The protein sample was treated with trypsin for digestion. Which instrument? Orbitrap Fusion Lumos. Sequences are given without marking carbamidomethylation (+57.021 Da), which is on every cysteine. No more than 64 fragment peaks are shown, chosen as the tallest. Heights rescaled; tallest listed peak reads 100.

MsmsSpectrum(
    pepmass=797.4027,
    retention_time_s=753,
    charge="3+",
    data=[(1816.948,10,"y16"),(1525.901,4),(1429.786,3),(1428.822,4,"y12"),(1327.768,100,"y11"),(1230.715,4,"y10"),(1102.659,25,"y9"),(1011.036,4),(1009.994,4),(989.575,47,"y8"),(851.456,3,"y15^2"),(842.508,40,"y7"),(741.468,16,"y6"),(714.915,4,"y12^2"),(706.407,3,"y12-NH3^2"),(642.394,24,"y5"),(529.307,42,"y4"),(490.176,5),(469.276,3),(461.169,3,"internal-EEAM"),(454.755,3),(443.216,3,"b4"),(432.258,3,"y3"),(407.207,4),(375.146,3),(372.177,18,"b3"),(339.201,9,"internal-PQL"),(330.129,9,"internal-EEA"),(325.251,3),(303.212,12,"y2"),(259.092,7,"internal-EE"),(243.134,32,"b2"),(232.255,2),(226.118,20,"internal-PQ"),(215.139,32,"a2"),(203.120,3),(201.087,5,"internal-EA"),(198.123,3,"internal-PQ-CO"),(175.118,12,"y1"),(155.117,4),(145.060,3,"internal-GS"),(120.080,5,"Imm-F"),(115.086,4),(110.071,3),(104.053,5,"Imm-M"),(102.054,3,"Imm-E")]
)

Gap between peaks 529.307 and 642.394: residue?
Here the gap is 113.087, a match for leucine or isoleucine (L/I) with its residue mass of 113.084.

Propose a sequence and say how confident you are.
IEEAMDGSETPQLFTVLPEKR
Reliability: near certain, 99%

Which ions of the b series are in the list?
b2, b3 and b4.

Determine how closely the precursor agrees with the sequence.
Error in ppm: +1.1 (calculated m/z 797.4018).

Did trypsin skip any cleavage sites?
1 missed: after K20.